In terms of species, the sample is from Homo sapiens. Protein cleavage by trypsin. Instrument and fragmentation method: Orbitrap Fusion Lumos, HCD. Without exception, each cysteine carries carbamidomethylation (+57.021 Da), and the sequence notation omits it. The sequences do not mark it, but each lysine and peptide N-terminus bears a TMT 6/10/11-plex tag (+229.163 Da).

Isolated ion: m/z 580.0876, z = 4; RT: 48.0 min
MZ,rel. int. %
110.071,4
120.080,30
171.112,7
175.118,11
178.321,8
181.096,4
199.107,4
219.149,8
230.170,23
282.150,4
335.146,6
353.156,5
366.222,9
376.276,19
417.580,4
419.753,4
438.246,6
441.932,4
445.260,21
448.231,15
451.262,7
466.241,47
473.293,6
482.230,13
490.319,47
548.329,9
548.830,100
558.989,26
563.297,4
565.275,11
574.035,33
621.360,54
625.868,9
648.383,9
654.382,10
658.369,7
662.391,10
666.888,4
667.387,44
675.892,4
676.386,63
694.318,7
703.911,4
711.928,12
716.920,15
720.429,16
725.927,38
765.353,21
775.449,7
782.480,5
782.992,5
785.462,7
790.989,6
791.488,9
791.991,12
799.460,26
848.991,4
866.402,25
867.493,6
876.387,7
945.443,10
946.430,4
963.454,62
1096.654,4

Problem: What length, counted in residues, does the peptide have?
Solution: It has 15 residues.

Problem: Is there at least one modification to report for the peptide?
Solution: No, none to report.

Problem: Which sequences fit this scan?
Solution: HVGKTDPGTVFVMNK - 0.99

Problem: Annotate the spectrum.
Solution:
- b6++, 548.830
- b9++, 676.386
- y3+, 621.360
- y2+, 490.319
- b9-H2O++, 667.387
- b10++, 725.927
- imm F, 120.080
- b11++, 799.460
- whole tag, 230.170
- y1+, 376.276
- y4+, 720.429
- b10-H2O++, 716.920
- b6+++, 366.222
- b8++, 625.868
- b9+++, 451.262
- y5+, 867.493
- y2-NH3+, 473.293
- b8+++, 417.580
- imm H, 110.071
- b6+, 1096.654
- b12++, 848.991

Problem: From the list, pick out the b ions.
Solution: b6, b8, b9, b10, b11 and b12.

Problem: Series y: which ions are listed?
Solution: y1, y2, y3, y4 and y5.

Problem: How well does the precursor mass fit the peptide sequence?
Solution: Calculated m/z 580.0881 implies an error of -0.8 ppm.